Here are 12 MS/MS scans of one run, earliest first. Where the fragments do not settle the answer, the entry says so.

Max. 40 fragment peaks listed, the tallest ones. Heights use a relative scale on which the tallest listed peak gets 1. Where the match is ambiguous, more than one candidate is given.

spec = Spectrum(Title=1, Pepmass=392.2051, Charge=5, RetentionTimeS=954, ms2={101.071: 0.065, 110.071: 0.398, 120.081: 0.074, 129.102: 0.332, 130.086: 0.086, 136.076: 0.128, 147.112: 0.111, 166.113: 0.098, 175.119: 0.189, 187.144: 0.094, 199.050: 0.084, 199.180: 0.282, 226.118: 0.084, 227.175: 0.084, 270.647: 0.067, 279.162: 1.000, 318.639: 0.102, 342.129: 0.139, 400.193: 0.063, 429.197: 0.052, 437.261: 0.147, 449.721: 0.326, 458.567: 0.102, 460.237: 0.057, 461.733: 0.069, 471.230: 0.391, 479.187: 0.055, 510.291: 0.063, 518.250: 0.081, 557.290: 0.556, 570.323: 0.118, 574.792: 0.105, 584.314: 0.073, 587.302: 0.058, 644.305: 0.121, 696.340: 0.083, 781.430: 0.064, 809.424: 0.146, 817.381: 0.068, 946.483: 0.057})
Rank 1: LARQDPQLHPEDPERR [90%]
Modifications: none
Chemical formula: C82H133N29O27
Bond coverage: 7 of 15
From protein: Large ribosomal subunit protein bL28m (MRPL28, Q13084)
Labelled peaks: y_1 175.119, y_2(2+) 166.113, y_4(2+) 279.162, y_7(2+) 449.721, y_8(2+) 518.250, y_9(2+) 574.792, y_11(3+) 458.567, b_5 584.314, b_7 809.424, y_4-17(2+) 270.647, a_7 781.430, internal-PQ 226.118, internal-PED 342.129, internal-RQD 400.193, internal-ARQD 471.230, internal-HPED 479.187, immonium Q 101.071, immonium H 110.071

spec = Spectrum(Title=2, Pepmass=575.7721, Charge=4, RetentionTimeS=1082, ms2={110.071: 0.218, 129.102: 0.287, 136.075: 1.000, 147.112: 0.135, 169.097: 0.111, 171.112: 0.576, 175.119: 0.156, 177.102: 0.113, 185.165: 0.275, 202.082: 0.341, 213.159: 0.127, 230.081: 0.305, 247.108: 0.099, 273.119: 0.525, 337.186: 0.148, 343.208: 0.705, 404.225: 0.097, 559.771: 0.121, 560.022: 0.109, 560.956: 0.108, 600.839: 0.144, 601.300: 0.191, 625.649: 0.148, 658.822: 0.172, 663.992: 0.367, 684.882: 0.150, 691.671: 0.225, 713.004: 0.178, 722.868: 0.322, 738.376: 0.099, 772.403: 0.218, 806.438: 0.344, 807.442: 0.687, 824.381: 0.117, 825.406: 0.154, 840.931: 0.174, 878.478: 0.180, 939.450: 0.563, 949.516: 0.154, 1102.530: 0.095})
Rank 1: YM(ox)DGHHVKDISC(cam)LNRDPAR [99%]
Modifications: oxidation on M2 and carbamidomethylation on C12
Chemical formula: C95H150N32O31S2
Bond coverage: 9 of 18
From protein: Mitochondrial import inner membrane translocase subunit TIM50 (TIMM50, Q3ZCQ8)
Labelled peaks: y_1 175.119, y_3 343.208, y_11(2+) 658.822, y_12(2+) 722.868, y_13(2+) 772.403, y_14(2+) 840.931, y_14(3+) 560.956, y_16(3+) 625.649, y_17(3+) 663.992, y_18(3+) 713.004, b_2-64 247.108, precursor-64(4+) 559.771, immonium H 110.071, immonium Y 136.075, precursor-64(4+) M+1 560.022

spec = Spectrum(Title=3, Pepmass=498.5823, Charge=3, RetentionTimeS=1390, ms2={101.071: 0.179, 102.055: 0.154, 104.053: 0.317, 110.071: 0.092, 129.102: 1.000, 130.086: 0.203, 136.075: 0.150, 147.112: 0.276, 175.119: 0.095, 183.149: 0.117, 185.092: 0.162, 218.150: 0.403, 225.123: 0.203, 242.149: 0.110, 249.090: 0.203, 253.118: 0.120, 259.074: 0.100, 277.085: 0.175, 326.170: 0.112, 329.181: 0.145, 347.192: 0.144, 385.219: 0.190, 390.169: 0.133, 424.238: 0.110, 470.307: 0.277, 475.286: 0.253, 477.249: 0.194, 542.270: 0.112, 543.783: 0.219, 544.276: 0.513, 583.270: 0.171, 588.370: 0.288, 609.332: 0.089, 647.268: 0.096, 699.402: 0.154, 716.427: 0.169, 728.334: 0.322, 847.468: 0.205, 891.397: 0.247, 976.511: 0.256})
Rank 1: M(ox)ELQEMQLKEAK [50%] / M(ox)EIQEMQLKEAK [50%]
Mass alone cannot separate the I and L versions.
Labelled peaks (top candidate): y_1 147.112, y_2 218.150, y_3 347.192, y_4 475.286, y_5 588.370, y_6 716.427, y_7 847.468, y_7(2+) 424.238, y_8 976.511, y_10(2+) 609.332, b_2 277.085, b_3 390.169, b_5 647.268, y_1-18 129.102, y_1-17 130.086, y_3-18 329.181, y_6-17 699.402, y_9-18(2+) 543.783, y_9-17(2+) 544.276, b_2-18 259.074, b_3-64 326.170, b_5-64 583.270, a_2 249.090, precursor-64(3+) 477.249, internal-LQ 242.149, immonium Q 101.071, immonium E 102.055, immonium M 104.053

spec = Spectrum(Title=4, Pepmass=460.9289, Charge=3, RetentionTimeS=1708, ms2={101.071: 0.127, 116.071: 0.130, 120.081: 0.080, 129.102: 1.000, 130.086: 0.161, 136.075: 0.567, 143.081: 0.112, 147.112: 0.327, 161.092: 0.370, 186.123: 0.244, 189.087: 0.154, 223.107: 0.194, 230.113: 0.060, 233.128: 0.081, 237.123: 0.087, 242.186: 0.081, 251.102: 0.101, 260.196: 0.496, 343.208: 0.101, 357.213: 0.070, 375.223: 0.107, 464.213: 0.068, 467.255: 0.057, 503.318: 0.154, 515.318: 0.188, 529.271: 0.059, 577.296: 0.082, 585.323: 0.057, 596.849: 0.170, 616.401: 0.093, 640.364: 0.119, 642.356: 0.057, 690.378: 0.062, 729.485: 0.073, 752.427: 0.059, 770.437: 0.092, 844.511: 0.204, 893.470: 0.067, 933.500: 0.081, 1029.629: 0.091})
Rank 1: TSYGKDLIKDLK [99%]
Modifications: none
Chemical formula: C62H105N15O20
Bond coverage: 10 of 11
From protein: Annexin A7 (ANXA7, P20073)
Labelled peaks: y_1 147.112, y_2 260.196, y_3 375.223, y_4 503.318, y_5 616.401, y_6 729.485, y_7 844.511, y_9 1029.629, y_9(2+) 515.318, y_10(2+) 596.849, y_11(2+) 640.364, b_2 189.087, y_1-18 129.102, y_1-17 130.086, y_2-18 242.186, y_3-18 357.213, a_2 161.092, internal-GK 186.123, internal-SY-28 223.107, internal-SY 251.102, internal-YGKD 464.213, immonium Y 136.075

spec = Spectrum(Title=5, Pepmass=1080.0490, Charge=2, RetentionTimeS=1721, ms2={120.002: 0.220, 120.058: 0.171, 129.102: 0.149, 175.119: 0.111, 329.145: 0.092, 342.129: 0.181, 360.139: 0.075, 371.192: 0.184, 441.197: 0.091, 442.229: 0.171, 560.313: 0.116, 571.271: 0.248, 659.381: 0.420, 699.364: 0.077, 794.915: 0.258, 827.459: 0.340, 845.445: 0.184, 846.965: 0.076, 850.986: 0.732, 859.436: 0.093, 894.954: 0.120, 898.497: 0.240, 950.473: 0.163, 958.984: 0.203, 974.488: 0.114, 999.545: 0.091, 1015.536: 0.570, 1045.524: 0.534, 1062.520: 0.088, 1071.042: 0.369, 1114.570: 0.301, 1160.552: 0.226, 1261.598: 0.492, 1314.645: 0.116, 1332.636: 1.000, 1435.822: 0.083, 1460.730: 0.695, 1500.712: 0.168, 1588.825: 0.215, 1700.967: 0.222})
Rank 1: LEQAEKKATDAEADVASLNR [99%]
Modifications: none
Chemical formula: C89H151N27O35
Bond coverage: 14 of 19
From protein: Tropomyosin beta chain (TPM2, P07951)
Labelled peaks: y_1 175.119, y_5 560.313, y_6 659.381, y_8 845.445, y_9 974.488, y_10 1045.524, y_11 1160.552, y_12 1261.598, y_13 1332.636, y_14 1460.730, y_15 1588.825, y_15(2+) 794.915, y_16(2+) 859.436, y_17(2+) 894.954, y_18(2+) 958.984, b_3 371.192, b_4 442.229, b_5 571.271, b_6 699.364, b_7 827.459, b_8 898.497, b_9 999.545, b_10 1114.570, b_12 1314.645, b_14 1500.712, y_18-17(2+) 950.473, precursor-18(2+) 1071.042, internal-EQA 329.145

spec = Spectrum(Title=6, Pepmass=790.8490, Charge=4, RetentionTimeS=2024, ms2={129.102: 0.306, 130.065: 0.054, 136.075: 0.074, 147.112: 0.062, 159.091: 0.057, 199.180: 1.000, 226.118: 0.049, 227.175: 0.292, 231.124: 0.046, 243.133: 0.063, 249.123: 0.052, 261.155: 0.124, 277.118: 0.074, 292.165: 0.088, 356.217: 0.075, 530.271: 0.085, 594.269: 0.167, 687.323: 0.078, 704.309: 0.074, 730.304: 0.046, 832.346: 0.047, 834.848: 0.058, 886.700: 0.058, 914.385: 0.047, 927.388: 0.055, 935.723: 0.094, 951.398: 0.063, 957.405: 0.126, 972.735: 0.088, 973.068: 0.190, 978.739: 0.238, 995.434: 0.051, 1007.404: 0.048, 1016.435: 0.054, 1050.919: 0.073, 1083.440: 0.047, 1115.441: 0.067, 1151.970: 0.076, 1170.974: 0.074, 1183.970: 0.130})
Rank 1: LIEFYKHESC(cam)GQC(cam)TPC(cam)REGVDWM(ox)NK [98%]
Modifications: carbamidomethylation on C10, carbamidomethylation on C13, carbamidomethylation on C16 and oxidation on M23
Chemical formula: C134H202N38O43S4
Bond coverage: 15 of 24
From protein: NADH dehydrogenase [ubiquinone] flavoprotein 1, mitochondrial (NDUFV1, P49821)
Labelled peaks: y_1 147.112, y_2 261.155, y_4 594.269, y_11(2+) 704.309, y_13(2+) 834.848, y_15(2+) 927.388, y_16(2+) 1007.404, y_17(2+) 1050.919, y_18(2+) 1115.441, y_19(2+) 1183.970, y_20(3+) 832.346, y_21(3+) 886.700, y_22(3+) 935.723, y_23(3+) 978.739, y_24(3+) 1016.435, b_2 227.175, b_3 356.217, y_1-18 129.102, y_4-64 530.271, y_18-64(2+) 1083.440, y_19-64(2+) 1151.970, a_2 199.180, internal-IE 243.133, internal-EF-28 249.123, internal-EF 277.118, internal-YK 292.165, immonium Y 136.075, immonium W 159.091

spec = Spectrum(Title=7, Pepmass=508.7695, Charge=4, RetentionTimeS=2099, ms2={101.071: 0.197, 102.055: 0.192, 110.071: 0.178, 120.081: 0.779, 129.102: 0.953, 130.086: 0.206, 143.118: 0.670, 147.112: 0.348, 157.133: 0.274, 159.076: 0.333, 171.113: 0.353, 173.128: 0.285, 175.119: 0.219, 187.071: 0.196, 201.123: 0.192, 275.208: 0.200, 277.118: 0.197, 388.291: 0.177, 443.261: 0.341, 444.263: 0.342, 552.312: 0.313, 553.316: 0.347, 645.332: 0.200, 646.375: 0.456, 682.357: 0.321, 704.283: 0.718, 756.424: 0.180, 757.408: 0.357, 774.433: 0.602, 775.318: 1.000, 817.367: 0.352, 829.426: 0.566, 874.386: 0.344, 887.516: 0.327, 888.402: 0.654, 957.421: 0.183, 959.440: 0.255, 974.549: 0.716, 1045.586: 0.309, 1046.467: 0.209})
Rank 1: VASERDTDIASLQEELKK [99%]
Modifications: none
Chemical formula: C85H146N24O33
Bond coverage: 10 of 17
From protein: Sarcolemmal membrane-associated protein (SLMAP, Q14BN4)
Labelled peaks: y_1 147.112, y_2 275.208, y_3 388.291, y_5 646.375, y_6 774.433, y_7 887.516, y_7(2+) 444.263, y_8 974.549, y_9 1045.586, b_2 171.113, b_8 874.386, y_1-18 129.102, y_1-17 130.086, y_6-18 756.424, y_6-17 757.408, a_2 143.118, immonium Q 101.071, immonium E 102.055

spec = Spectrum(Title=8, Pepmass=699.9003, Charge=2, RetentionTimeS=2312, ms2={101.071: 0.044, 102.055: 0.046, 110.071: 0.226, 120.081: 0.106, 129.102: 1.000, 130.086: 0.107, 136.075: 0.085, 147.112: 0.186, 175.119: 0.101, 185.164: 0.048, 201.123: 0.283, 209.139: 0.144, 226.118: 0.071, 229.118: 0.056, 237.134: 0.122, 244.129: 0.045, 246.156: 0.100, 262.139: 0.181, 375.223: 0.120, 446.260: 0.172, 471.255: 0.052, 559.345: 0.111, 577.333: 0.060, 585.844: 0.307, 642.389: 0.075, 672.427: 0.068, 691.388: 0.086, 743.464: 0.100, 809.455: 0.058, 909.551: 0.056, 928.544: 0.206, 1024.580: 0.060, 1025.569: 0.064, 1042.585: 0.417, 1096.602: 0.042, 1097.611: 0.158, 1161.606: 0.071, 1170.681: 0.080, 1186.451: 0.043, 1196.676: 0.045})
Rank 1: DIKNGQALLALDK [99%]
Modifications: none
Chemical formula: C61H107N17O20
Bond coverage: 11 of 12
From protein: Actin-binding LIM protein 1 (ABLIM1, O14639)
Labelled peaks: y_1 147.112, y_2 262.139, y_3 375.223, y_4 446.260, y_5 559.345, y_6 672.427, y_7 743.464, y_9 928.544, y_10 1042.585, y_11 1170.681, y_11(2+) 585.844, y_12(2+) 642.389, b_2 229.118, b_4 471.255, b_10 1024.580, y_1-18 129.102, y_1-17 130.086, y_2-18 244.129, y_10-17 1025.569, y_11-17(2+) 577.333, a_2 201.123, precursor-17(2+) 691.388, immonium Q 101.071

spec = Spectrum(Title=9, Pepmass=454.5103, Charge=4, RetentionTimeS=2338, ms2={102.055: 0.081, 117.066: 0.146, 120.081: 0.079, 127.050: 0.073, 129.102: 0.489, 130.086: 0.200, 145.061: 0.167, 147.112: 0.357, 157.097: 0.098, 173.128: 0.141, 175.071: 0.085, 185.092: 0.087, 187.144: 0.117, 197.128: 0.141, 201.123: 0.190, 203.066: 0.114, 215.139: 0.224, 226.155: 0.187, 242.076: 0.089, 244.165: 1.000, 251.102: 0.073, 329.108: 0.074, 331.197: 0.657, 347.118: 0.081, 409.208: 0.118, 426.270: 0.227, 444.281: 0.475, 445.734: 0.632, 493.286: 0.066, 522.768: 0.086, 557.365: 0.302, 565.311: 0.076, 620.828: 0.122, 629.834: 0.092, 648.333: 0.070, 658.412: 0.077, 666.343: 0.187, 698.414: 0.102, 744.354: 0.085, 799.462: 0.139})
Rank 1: GSDSLNKKVDLTLLSPK [99%]
Modifications: none
Chemical formula: C79H139N21O27
Bond coverage: 9 of 16
From protein: Isoform 4 of Microtubule-associated protein 4 (MAP4, P27816-4)
Labelled peaks: y_1 147.112, y_2 244.165, y_3 331.197, y_4 444.281, y_5 557.365, y_6 658.412, b_2 145.061, b_4 347.118, b_10(2+) 522.768, b_12(2+) 629.834, y_1-18 129.102, y_1-17 130.086, y_2-18 226.155, y_3-18(2+) 157.097, y_4-18 426.270, b_2-18 127.050, b_3-18 242.076, b_4-18 329.108, b_12-18(2+) 620.828, a_2 117.066, internal-SL-28 173.128, internal-SD-28 175.071, internal-SP 185.092, internal-LT-28 187.144, internal-LT-18 197.128, internal-SL 201.123, internal-SD 203.066, internal-LT 215.139

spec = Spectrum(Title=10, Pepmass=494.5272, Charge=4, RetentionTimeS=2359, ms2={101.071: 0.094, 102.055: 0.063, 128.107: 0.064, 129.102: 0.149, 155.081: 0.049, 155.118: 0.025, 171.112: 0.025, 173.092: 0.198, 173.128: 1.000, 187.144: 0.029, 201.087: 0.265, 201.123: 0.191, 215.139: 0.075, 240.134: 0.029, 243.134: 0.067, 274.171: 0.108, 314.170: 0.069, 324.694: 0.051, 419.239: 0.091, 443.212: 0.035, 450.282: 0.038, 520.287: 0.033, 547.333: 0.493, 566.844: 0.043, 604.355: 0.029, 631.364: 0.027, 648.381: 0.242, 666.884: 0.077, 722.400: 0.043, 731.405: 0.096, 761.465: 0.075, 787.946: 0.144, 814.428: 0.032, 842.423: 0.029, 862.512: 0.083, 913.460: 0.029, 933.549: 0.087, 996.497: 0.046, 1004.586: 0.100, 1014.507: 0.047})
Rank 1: TVAELEAEKAATITPFRK [99%]
Modifications: none
Chemical formula: C88H147N23O28
Bond coverage: 13 of 17
From protein: NAD(P) transhydrogenase, mitochondrial (NNT, Q13423)
Labelled peaks: y_3 450.282, y_4 547.333, y_4(2+) 274.171, y_5 648.381, y_5(2+) 324.694, y_6 761.465, y_7 862.512, y_8 933.549, y_9 1004.586, y_10(2+) 566.844, y_11(2+) 631.364, y_12(2+) 666.884, y_13(2+) 731.405, y_14(2+) 787.946, b_2 201.123, y_1-18 129.102, y_13-18(2+) 722.400, a_2 173.128, internal-AT-18 155.081, internal-VA 171.112, internal-AT 173.092, internal-TI-28 187.144, internal-AE 201.087, internal-TI 215.139, internal-EL 243.134, internal-AEL 314.170, internal-AELE 443.212, immonium E 102.055

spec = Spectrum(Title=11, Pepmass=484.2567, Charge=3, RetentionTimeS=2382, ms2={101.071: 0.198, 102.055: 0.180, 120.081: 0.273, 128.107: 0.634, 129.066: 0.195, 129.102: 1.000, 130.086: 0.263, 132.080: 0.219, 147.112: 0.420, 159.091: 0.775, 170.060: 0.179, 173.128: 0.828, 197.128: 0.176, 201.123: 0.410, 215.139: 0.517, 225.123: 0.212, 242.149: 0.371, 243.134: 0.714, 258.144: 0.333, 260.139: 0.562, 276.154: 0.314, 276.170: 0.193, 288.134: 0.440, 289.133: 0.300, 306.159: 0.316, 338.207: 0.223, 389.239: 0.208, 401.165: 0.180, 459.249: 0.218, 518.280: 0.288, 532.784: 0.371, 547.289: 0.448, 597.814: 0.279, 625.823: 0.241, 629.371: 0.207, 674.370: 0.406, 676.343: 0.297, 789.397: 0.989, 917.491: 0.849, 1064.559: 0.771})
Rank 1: VTWFKDGVEIEK [99%]
Modifications: none
Chemical formula: C68H103N15O20
Bond coverage: 10 of 11
From protein: Titin (TTN, Q8WZ42)
Labelled peaks: y_1 147.112, y_2 276.154, y_3 389.239, y_4 518.280, y_6 674.370, y_7 789.397, y_8 917.491, y_8(2+) 459.249, y_9 1064.559, y_9(2+) 532.784, y_10(2+) 625.823, y_11(2+) 676.343, b_2 201.123, y_1-18 129.102, y_1-17 130.086, y_2-18 258.144, a_2 173.128, internal-EI-28 215.139, internal-EI-18 225.123, internal-EI 243.134, internal-TW-28 260.139, internal-FK 276.170, internal-TW 288.134, internal-DGVE 401.165, immonium E 102.055, immonium F 120.081, immonium W 159.091

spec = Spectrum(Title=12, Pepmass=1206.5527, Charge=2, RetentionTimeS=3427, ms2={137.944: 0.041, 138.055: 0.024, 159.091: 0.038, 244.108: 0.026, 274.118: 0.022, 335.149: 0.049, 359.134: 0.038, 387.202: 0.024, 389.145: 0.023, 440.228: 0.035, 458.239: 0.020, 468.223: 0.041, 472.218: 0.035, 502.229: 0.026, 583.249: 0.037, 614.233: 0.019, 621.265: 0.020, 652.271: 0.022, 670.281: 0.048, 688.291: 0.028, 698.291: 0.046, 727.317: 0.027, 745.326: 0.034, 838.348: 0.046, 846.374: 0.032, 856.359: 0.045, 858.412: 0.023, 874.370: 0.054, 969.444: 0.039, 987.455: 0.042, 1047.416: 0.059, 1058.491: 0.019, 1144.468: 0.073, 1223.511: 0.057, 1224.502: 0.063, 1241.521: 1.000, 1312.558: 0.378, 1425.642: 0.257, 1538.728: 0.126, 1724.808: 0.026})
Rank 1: EIGWDSWIIAPPGYEAYEC(cam)R [90%]
Modifications: carbamidomethylation on C19
Chemical formula: C111H154N26O33S
Bond coverage: 9 of 19
From protein: Bone morphogenetic protein 10 (BMP10, O95393)
Labelled peaks: y_2 335.149, y_5 698.291, y_8 1047.416, y_9 1144.468, y_10 1241.521, y_10(2+) 621.265, y_11 1312.558, y_12 1425.642, y_13 1538.728, y_14 1724.808, b_6 688.291, b_7 874.370, b_8 987.455, y_10-18 1223.511, y_10-17 1224.502, b_4-18 468.223, b_5-18 583.249, b_6-18 670.281, b_7-18 856.359, b_8-18 969.444, a_7 846.374, internal-GW 244.108, internal-SW 274.118, internal-GWD 359.134, internal-SWI 387.202, internal-WDS 389.145, internal-IGWD 472.218, internal-DSWI 502.229, immonium W 159.091

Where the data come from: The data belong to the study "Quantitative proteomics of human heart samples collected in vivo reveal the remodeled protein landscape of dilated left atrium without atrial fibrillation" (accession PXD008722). Organism: Homo sapiens. Tissue homogenized, TCA precipitated, reduced/alkylated, Lys-C/trypsin in-solution digest, C18 SepPak desalting, high-pH reversed-phase prefractionation into 12 fractions; nano-LC C18 1 h gradient, Q Exactive HF, positive ESI, data-dependent Top12 HCD. Experimental condition: material: right atrium biopsy; clinical group: mitral valve regurgitation; fraction: 3. Enzyme: trypsin. Fragment ions were generated by HCD.